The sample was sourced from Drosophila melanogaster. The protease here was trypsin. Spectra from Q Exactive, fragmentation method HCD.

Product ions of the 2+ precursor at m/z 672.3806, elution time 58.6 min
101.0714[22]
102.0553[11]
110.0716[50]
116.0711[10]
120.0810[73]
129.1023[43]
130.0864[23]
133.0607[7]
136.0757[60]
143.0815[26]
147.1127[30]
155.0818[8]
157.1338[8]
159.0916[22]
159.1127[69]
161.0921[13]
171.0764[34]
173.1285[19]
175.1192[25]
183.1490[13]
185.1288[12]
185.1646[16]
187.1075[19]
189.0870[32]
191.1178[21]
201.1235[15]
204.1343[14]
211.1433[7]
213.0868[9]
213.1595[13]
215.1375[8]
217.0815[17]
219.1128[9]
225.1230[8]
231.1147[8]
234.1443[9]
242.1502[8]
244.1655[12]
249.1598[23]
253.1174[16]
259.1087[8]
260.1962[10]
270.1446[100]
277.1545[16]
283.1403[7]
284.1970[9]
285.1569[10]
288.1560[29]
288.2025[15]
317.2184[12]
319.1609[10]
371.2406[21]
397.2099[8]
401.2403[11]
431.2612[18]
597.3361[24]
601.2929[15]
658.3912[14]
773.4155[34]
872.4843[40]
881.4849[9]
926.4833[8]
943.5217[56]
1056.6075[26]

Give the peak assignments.
147.1127	y1
260.1962	y2
317.2184	y3
431.2612	y4
658.3912	y6
773.4155	y7
872.4843	y8
943.5217	y9
1056.6075	y10
189.0870	b2
288.1560	b3
401.2403	b4
129.1023	y1-H2O
130.0864	y1-NH3
171.0764	b2-H2O
270.1446	b3-H2O
161.0921	a2
284.1970	VLA internal
285.1569	LNG internal

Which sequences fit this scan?
STVLAVDNLNGIK
Estimated confidence: 0.99
Other possibilities: none found

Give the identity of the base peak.
The peak at m/z 270.1446 is assigned to b3-H2O, which represents the first 3 residues (STV), charge 1+ after loss of water.

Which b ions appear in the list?
b2, b3 and b4.

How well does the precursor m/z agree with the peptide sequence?
The m/z calculates to 672.3801, so the error is +0.8 ppm.